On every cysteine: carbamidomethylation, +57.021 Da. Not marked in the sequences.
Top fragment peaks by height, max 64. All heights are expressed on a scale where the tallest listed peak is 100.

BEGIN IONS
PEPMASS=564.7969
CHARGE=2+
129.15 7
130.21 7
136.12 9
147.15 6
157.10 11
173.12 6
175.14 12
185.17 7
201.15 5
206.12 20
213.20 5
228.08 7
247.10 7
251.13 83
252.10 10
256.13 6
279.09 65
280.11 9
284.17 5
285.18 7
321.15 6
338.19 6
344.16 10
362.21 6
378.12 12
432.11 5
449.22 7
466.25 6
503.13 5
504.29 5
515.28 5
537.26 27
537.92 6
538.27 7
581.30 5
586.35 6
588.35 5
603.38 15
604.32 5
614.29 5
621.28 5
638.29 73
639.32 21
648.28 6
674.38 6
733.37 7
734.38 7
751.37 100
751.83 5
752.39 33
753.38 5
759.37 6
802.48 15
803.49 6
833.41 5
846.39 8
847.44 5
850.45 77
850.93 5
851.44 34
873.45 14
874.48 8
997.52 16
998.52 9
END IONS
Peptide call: MFVLTAQYR
Match confidence: almost certain, 99%
Other possibilities: none found
Mods: none
Elemental formula: C52H81N13O13S
Theoretical neutral mass: 1127.5798 Da
Precursor error: -0.4 ppm
Protein match: Cysteine--tRNA ligase (cysS, Q10XJ9)
Species: Trichodesmium erythraeum
Observed mass: 1127.579 Da
Order not shown by the fragments: none
Matched peaks:
m/z 136.12: imm Y
m/z 157.10: y(1)-H2O+
m/z 175.14: y(1)+
m/z 251.13: a(2)+
m/z 279.09: b(2)+
m/z 321.15: y(2)-NH3+
m/z 338.19: y(2)+
m/z 378.12: b(3)+
m/z 449.22: y(3)-NH3+
m/z 466.25: y(3)+
m/z 537.26: y(4)+
m/z 621.28: y(5)-NH3+
m/z 638.29: y(5)+
m/z 639.32: y(5)+ 13C
m/z 733.37: y(6)-H2O+
m/z 751.37: y(6)+
m/z 833.41: y(7)-NH3+
m/z 850.45: y(7)+
m/z 997.52: y(8)+
m/z 998.52: y(8)+ 13C

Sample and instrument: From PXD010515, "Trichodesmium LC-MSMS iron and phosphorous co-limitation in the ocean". Organism of origin: Trichodesmium erythraeum IMS101. Sample details: strain: IMS101. Protein cleavage by trypsin. Data were collected on Orbitrap Fusion. The fragment scans are low resolution (about ±0.5 m/z).